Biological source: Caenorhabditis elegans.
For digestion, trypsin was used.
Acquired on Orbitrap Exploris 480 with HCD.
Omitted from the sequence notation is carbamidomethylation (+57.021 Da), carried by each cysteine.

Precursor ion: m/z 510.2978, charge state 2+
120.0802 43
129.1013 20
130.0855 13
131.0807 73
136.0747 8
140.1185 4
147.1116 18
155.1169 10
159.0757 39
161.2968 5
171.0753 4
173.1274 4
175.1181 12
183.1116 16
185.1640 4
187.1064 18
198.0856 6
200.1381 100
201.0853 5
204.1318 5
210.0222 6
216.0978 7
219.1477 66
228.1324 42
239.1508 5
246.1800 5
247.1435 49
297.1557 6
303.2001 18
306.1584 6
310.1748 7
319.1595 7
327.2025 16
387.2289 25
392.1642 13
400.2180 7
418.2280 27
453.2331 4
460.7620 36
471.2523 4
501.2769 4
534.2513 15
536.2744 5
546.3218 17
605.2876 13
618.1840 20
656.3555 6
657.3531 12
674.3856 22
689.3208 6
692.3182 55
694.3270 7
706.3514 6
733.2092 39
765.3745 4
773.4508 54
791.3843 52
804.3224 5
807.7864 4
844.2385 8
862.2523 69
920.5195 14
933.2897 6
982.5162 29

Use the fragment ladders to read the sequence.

The precursor appears at m/z 510.2978 with charge 2+; its neutral mass is 1018.581 Da.

Start at 19.018 (water plus a proton) and follow the y series from the C-terminus:
y1 147.1116: +128.0938 = K
y2 246.1800: +99.0684 = V
y3 303.2001: +57.0201 = G
y4 418.2280: +115.0279 = a gap consistent with D
y5 546.3218: +128.0938 = K
y6 674.3856: +128.0638 = Q
y7 773.4508: +99.0652 = V
y8 920.5195: +147.0687 = F
Going from the last y ion to the whole peptide (MH+): 99.07 = V

Reading, N- to C-terminus: VFVQK<115.0279>GVK (unresolved stretches are given as masses).

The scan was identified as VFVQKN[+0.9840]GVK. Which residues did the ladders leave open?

N[+0.9840] weighs 115.027, for the gap of 115.0279.
Peptide mass: 1018.581 Da (calculated).

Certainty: near certain, 99%
Peaks accounted for: 147.1116: y1; 246.1800: y2; 303.2001: y3; 418.2280: y4; 546.3218: y5; 674.3856: y6; 773.4508: y7; 387.2289: y7++; 920.5195: y8; 460.7620: y8++; 247.1435: b2; 129.1013: y1-H2O; 130.0855: y1-NH3; 400.2180: y4-H2O; 657.3531: y6-NH3; 219.1477: a2; 471.2523: int. VQKN[+0.9840]; 120.0802: immonium F